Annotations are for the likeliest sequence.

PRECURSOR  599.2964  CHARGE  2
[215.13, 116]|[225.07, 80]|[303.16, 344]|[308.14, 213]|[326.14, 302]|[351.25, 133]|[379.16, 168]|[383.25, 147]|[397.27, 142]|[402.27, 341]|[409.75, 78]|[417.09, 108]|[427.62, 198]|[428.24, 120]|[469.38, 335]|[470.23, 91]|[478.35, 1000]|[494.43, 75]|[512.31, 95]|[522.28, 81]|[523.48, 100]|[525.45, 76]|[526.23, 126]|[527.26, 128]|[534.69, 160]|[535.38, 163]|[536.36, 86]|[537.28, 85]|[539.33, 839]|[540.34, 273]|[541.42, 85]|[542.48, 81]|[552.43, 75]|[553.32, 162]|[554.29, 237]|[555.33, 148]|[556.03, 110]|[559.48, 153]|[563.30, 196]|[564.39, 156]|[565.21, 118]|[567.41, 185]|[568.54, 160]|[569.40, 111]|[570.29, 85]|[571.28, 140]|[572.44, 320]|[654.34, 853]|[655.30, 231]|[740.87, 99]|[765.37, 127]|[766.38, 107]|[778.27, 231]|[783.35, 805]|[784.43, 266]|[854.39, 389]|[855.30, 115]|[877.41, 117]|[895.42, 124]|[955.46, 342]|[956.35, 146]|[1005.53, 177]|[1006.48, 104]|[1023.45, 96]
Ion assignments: y2 +QR 303.16, y3 +V 402.27, y4 +H 539.33, y5 +D 654.34, y6 +E 783.35, y7 +A 854.39, y8 +T 955.46, y8²⁺ 478.35, b8 895.42, b9 +Q 1023.45, y4-NH3 522.28, y6-H2O 765.37, b2-H2O 225.07, b3-H2O 326.14, b4-H2O 397.27, b5-H2O 526.23, b7-H2O 778.27, b8-H2O 877.41, b9-H2O 1005.53, a2 215.13, y4 13C 540.34, y5 13C 655.30, y6 13C 784.43, y7 13C 855.30, y8 13C 956.35
Possible sequences:
1) ELTAEDHVQR (prob. 99%)
PTMs: none
Molecular formula: C49H80N16O19
Theoretical neutral mass: 1196.5786 Da
Precursor mass error: -0.3 ppm
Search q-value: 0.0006
Protein match: Uncharacterized protein (TCDM_06615, V5BKT2)

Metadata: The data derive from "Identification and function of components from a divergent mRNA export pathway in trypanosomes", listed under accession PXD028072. Species: Trypanosoma cruzi Dm28c. Experimental condition: strain: Dm28c; treatment: pull-down bait TcSub2. Digestion of the proteins employed trypsin. The peptides were measured on LTQ Orbitrap XL ETD. The fragment scans are low resolution (about ±0.5 m/z).